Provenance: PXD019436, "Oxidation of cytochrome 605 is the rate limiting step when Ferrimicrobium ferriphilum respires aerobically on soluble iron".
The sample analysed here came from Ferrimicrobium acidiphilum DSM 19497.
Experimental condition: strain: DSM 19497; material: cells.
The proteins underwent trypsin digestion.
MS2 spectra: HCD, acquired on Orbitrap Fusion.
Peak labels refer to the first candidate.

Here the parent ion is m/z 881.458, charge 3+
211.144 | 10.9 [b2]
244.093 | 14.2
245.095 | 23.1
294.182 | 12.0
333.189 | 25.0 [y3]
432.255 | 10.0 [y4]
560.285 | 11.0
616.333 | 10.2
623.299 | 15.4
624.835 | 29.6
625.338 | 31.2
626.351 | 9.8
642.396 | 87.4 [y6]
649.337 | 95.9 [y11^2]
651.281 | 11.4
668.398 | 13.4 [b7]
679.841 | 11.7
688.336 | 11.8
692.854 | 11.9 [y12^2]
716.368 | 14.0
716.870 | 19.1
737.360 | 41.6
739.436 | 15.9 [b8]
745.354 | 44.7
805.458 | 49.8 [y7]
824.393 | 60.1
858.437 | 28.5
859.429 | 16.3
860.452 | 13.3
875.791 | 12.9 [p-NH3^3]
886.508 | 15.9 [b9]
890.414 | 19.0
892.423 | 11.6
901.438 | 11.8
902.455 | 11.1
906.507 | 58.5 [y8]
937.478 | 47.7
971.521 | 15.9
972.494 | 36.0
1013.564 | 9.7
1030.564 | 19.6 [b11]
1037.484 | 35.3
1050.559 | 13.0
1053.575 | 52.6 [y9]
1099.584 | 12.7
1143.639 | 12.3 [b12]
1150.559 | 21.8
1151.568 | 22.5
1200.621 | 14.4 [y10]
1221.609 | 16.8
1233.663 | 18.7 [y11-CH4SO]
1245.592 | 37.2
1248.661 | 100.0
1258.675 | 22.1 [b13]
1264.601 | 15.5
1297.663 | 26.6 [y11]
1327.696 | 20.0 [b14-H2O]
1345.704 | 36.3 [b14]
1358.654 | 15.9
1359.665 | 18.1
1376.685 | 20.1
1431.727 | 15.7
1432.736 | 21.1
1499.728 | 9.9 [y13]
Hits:
- LPVGSTIAFSGLDSPM[Oxidation]FTYPLVGTR: very strong, 99%
Modifications: oxidation on M16
Formula: C121H188N28O36S
Calculated monoisotopic mass: 2641.3462 Da
Explained intensity: 40%
Bonds covered: 15 of 24
Protein: Glycosyltransferase RgtA/B/C/D-like domain-containing protein (FEAC_29130, A0A0D8FQC8)
Residues: 556-580
Neutral mass: 2641.352 Da
Order taken from the database: L1-P2, V3-I7, S10-G11, P20-L21, G23-R25
Likely also present: MFASDVGM[Oxidation]STTVDALQLLGGYGYTK, charge 3, m/z 881.09; its peaks: b6 651.281, y6 688.336, y7 745.354, y8 858.437, y9 971.521, y10 1099.584